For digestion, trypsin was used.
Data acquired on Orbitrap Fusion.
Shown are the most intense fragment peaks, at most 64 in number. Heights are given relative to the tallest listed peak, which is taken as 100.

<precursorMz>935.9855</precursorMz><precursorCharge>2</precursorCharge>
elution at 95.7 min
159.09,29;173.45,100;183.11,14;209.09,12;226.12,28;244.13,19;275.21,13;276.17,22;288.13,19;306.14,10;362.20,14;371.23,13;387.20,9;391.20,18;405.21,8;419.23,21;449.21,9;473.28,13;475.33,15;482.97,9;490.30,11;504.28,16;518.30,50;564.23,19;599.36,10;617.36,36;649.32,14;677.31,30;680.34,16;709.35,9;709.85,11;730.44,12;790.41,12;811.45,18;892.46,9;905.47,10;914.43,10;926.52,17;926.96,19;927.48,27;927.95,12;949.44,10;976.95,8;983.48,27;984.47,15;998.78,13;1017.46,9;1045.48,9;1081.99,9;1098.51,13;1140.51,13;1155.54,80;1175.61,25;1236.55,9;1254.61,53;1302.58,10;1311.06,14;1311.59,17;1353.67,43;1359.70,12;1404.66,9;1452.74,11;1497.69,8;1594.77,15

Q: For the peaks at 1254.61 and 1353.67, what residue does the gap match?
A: Spacing 99.06 -> valine (V), residue mass 99.07.

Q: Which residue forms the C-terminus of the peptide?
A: K = lysine.

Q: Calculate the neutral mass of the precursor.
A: 1869.956 Da; that is (m/z − 1.00728) times 2.

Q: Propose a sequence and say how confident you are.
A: FSALVVVGDGN(+0.98)GHVGVGTGK (prob. 90%)

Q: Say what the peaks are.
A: 1155.54 is y13, 1254.61 is b13, 518.30 is b5, 1353.67 is b14, 617.36 is b6, 927.48 is prec-NH3++, 983.48 is y11, 419.23 is b4, 288.13 is b3-H2O, 811.45 is y9, 362.20 is y4, 371.23 is SALV internal, 1098.51 is y12, 1452.74 is y16, 599.36 is b6-H2O, 306.14 is b3

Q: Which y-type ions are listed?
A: y4, y9, y11, y12, y13 and y16.

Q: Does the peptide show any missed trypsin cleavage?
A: Count: 0.

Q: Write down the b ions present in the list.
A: b3, b4, b5, b6, b13 and b14.

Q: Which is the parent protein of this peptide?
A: Small ribosomal subunit protein uS5 (rpsE, C0CVH0, [Clostridium] asparagiforme), residues 35 to 54.